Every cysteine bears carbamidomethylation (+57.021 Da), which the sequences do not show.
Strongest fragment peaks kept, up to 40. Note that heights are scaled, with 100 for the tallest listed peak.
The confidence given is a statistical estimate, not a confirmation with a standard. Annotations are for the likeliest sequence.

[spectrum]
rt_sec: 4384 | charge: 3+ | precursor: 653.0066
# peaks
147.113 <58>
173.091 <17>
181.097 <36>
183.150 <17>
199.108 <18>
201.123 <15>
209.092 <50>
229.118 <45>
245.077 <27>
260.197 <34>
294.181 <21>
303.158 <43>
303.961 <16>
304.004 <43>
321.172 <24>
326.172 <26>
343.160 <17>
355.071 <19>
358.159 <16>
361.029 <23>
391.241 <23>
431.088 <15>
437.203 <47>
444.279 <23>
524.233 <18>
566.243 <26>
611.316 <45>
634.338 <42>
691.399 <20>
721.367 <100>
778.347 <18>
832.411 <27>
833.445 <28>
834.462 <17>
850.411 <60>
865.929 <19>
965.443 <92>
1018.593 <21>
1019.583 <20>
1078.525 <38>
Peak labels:
147.11: y1
611.32: y11(2+)
260.20: y2
833.45: b8
444.28: y4
524.23: b5
Rank 1: (-17.03)-QSPIDIVPTQAQHDPSLK [very likely]
Mods: cyclisation to pyroglutamate on the N-terminus
Formula: C86H137N23O29
Theoretical neutral mass: 1955.9953 Da
Intensity explained: 16%
Bond coverage: 6 of 17
Measured neutral mass: 1955.998 Da

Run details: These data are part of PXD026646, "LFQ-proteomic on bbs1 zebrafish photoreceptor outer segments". Sample species: Danio rerio. Enzymatic digestion was performed using trypsin. These are HCD spectra acquired on Q Exactive HF.